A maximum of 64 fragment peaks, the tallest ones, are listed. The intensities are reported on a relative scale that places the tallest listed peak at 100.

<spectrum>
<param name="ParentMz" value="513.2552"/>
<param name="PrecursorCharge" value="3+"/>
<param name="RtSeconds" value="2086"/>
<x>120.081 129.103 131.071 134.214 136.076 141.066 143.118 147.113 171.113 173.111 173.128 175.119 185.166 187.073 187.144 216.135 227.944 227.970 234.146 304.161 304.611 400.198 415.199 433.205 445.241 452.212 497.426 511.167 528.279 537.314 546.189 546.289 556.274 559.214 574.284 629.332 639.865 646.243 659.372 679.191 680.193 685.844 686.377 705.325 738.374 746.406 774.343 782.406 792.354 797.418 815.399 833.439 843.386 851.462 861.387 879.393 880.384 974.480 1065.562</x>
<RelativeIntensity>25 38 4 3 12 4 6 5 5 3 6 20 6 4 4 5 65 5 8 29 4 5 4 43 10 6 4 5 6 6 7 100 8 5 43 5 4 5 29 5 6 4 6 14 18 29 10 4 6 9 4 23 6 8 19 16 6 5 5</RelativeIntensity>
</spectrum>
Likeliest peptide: KSGTAEMSSILEER
Probability: 99%
Formula: C62H108N18O25S | Calculated monoisotopic mass: 1536.7454 Da | Mass error: -1.0 ppm | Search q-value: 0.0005 | Source protein: ATP synthase subunit alpha (Atp5a1, G5BL81) | Location: 45-58 | Species: Heterocephalus glaber | Measured neutral mass: 1536.744 Da | Residues whose order the peaks leave open: K1-S2, G3-A5
Peak annotations: 175.12 (y1), 216.14 (b2), 304.16 (y2), 415.20 (y3-H2O), 433.21 (y3), 445.24 (b5), 528.28 (y4-H2O), 546.29 (y4), 556.27 (b6-H2O), 574.28 (b6), 659.37 (y5), 705.33 (b7), 746.41 (y6), 774.34 (b8-H2O), 792.35 (b8), 833.44 (y7), 879.39 (b9)

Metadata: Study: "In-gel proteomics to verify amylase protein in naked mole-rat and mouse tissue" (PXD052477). Species in the dataset: Mus musculus and Heterocephalus glaber. Proteins were subjected to digestion with trypsin. Acquired on Orbitrap Exploris 480 with HCD.